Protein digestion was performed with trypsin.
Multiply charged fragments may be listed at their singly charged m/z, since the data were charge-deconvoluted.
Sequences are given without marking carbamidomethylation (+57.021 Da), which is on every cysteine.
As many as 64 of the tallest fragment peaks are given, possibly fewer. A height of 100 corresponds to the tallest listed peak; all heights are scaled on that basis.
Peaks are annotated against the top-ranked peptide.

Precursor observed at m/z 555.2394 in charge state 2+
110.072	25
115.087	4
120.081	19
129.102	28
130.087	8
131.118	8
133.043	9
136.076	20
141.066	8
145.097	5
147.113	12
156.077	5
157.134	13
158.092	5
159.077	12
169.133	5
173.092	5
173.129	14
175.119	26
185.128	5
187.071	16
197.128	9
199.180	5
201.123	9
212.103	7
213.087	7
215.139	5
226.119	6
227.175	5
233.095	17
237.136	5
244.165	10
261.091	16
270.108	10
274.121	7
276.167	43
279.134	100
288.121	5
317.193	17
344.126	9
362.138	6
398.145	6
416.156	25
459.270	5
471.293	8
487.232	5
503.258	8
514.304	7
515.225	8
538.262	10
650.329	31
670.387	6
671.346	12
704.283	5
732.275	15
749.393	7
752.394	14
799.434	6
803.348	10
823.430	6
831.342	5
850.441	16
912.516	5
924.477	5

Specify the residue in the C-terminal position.
Y, that is, tyrosine.

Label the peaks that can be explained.
- y2, 279.134
- b3, 416.156
- b4, 515.225
- b6, 732.275
- b7, 831.342
- b3-H2O, 398.145
- a4, 487.232
- a6, 704.283
- a7, 803.348
- imm(H), 110.072
- imm(C(cam)), 133.043
- imm(Y), 136.076

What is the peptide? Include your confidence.
YDHVCGVPY
How sure: 95%

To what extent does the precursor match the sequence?
Taking 555.2397 as the calculated m/z, the error equals -0.5 ppm.

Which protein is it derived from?
Uridine 5'-monophosphate synthase (SFRICE_006310, A0A2H1V5H1, Spodoptera frugiperda), residues 66 to 74 (shared; other genes: 2).

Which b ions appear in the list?
b3, b4, b6 and b7.

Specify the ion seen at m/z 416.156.
m/z 416.156 is due to b3, that is, the first 3 residues (YDH), charge 1+.